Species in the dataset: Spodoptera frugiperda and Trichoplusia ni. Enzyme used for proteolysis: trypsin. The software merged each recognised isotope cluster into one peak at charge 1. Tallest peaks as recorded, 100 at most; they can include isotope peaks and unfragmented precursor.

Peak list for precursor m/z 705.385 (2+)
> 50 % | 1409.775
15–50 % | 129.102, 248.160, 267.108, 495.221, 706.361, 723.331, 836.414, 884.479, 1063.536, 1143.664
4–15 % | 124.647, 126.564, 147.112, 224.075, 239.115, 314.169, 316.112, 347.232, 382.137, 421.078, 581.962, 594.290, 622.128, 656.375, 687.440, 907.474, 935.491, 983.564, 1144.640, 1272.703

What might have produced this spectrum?
HEDLVEIVQVTK, 99%

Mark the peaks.
b(7) (836.414), b(6) (723.331), b(9) (1063.536), y(2) (248.160), b(2) (267.108), b(4) (495.221), y(10) (1143.664), y(1)-H2O (129.102), b(8) (935.491), b(5) (594.290), a(2) (239.115), y(3) (347.232), y(11) (1272.703), b(3) (382.137), y(6) (687.440), y(1) (147.112)